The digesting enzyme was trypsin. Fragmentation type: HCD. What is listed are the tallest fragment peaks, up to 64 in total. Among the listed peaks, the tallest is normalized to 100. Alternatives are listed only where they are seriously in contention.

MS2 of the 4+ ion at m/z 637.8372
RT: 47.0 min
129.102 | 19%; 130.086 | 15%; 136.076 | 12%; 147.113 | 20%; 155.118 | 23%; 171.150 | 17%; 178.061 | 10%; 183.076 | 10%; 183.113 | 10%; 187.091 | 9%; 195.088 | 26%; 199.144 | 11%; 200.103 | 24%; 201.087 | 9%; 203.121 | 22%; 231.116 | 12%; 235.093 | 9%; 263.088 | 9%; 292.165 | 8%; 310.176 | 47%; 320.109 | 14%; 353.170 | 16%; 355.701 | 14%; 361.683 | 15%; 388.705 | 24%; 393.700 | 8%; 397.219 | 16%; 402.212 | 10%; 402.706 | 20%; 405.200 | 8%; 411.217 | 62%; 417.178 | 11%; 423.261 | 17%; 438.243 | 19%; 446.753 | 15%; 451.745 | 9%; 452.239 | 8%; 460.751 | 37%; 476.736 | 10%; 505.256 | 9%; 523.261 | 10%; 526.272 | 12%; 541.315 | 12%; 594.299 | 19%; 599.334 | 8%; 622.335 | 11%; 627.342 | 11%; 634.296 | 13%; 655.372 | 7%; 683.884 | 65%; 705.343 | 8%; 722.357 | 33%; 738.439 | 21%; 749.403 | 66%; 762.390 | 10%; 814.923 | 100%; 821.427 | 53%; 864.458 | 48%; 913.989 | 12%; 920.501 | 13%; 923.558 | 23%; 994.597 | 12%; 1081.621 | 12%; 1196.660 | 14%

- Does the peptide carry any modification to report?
  No.

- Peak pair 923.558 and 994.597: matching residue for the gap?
  The separation is 71.039, consistent with alanine (A) at residue mass 71.037.

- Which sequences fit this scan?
  GHKAEAQVVMMGLDSAGKTTLLYK (confidence 0.99)

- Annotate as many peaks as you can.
  129.102	y1-H2O
130.086	y1-NH3
136.076	immonium Y
147.113	y1
171.150	internal-VV-CO
183.076	internal-AE-H2O
195.088	b2
199.144	internal-VV
200.103	internal-AQ
201.087	internal-AE
203.121	internal-VM-CO
231.116	internal-VM
235.093	internal-MM-CO
263.088	internal-MM
292.165	y2-H2O
310.176	y2
320.109	internal-MMG
353.170	b7-NH3²⁺
361.683	b7²⁺
402.212	b8-H2O²⁺
402.706	b8-NH3²⁺
411.217	b8²⁺
417.178	internal-MGLD
423.261	y3
451.745	b9-H2O²⁺
452.239	b9-NH3²⁺
460.751	b9²⁺
505.256	b5-H2O
523.261	b5
526.272	b10²⁺
541.315	y10²⁺
594.299	b6
655.372	y12²⁺
683.884	y13²⁺
722.357	b7
738.439	y6
749.403	y14²⁺
814.923	y15²⁺
821.427	b8
864.458	y16²⁺
913.989	y17²⁺
920.501	b9
923.558	y8
994.597	y9
1081.621	y10
1196.660	y11

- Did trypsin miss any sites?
  The missed-cleavage count is 2, with no cut after K3 and K18.

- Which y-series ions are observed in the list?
  y1, y2, y3, y6, y8, y9, y10, y11, y12, y13, y14, y15, y16 and y17.

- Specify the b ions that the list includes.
  b2, b5, b6, b7, b8, b9 and b10.

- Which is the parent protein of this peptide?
  ADP-ribosylation factor-like protein 11 (ARL11, Q969Q4), residues 8 to 31.